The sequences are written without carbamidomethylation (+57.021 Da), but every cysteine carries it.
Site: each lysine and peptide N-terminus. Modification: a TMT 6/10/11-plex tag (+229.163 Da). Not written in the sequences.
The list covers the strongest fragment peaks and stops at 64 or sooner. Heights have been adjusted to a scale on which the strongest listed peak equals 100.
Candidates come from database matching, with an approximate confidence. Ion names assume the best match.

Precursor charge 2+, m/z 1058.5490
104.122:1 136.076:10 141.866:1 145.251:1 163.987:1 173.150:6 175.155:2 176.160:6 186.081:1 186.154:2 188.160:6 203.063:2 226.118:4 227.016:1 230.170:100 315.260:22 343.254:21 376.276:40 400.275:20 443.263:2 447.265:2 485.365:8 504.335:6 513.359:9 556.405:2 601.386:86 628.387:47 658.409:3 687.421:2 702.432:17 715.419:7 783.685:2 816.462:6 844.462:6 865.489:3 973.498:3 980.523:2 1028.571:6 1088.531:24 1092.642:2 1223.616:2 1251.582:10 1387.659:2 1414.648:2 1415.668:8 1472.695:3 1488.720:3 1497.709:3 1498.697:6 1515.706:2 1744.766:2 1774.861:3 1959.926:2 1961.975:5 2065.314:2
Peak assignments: y1 376.276, y2 504.335, y3 601.386, y4 702.432, y6 1028.571, b1 343.254, b2 400.275, b3 513.359, b4 628.387, b5 715.419, b6 844.462, b7 973.498, b8 1088.531, b9 1251.582, b10 1414.648, b11 1515.706, a1 315.260, a3 485.365, a5 687.421, a6 816.462, internal PQ 226.118, Imm-Y 136.076, intact tag 230.170
Top hit: LGLDSEEDYYTPQK
Match confidence: 0.99
Molecular formula: C89[13C]8H148N18[15N]2O32 | Calculated monoisotopic mass: 2115.0778 Da | Matched intensity: 84% | Bonds covered: 13 of 13 | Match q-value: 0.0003 | From protein: Serine/threonine-protein kinase Nek9 (NEK9, Q8TD19) | Residues: 512-525 | Species: Homo sapiens | Order not fixed by the main ion series: none

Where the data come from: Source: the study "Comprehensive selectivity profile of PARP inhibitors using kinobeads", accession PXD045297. The sample derives from Homo sapiens. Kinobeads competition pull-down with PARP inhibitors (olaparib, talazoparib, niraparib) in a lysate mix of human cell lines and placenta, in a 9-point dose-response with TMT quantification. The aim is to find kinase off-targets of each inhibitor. The sample: material: lysate mix of HEK293, K-562, HepG2 cells and placenta; method: kinobeads pull-down, TMT labelled. Peptides were generated by digestion with trypsin.